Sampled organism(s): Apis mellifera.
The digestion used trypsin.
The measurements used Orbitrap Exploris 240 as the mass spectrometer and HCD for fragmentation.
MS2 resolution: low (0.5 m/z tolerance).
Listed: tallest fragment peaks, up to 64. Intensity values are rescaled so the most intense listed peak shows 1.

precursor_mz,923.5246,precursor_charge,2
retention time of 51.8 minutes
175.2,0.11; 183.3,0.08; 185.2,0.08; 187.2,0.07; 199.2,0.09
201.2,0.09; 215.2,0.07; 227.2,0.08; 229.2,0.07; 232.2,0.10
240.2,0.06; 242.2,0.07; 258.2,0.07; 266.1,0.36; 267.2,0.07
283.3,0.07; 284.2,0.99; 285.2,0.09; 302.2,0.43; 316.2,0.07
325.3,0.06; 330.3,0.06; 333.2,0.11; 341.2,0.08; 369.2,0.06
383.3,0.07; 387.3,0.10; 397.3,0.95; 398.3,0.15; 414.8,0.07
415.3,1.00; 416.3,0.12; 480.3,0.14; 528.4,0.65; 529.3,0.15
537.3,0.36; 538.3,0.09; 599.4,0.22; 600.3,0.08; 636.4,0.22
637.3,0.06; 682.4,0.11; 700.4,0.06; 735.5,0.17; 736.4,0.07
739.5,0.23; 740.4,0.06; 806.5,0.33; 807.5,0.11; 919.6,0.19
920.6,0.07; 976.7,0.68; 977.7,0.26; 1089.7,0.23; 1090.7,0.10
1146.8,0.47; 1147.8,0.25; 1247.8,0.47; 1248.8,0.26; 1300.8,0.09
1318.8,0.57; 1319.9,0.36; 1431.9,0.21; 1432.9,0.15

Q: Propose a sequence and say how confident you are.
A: (ac)-ASTLIATGLGLAVVGFTGR [99%]

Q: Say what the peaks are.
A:
175.2: y1
183.3: b2-H2O
201.2: b2
215.2: y2-NH3
232.2: y2
284.2: b3-H2O
302.2: b3
316.2: y3-NH3
333.2: y3
387.3: a4
397.3: b4-H2O
398.3: b4-H2O+i
415.3: b4
416.3: b4+i
480.3: y4
528.4: b5
529.3: b5+i
537.3: y5
538.3: y5+i
599.4: b6
600.3: b6+i
636.4: y6
637.3: y6+i
682.4: b7-H2O
700.4: b7
735.5: y7
736.4: y7+i
739.5: b8-H2O
740.4: b8-H2O+i
806.5: y8
807.5: y8+i
919.6: y9
920.6: y9+i
976.7: y10
977.7: y10+i
1089.7: y11
1090.7: y11+i
1146.8: y12
1147.8: y12+i
1247.8: y13
1248.8: y13+i
1300.8: y14-H2O
1318.8: y14
1319.9: y14+i
1431.9: y15
1432.9: y15+i

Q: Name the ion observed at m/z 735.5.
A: Identity of m/z 735.5: y7 - the last 7 residues (VVGFTGR), charge 1+.

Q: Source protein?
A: Mitochondrial import inner membrane translocase subunit TIM14 isoform X1 (726653, A0A7M7GWQ1), residues 6 to 24.

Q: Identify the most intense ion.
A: That's b4 at m/z 415.3, in other words the first 4 residues (ASTL), charge 1+.

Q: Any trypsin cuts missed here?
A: There are none.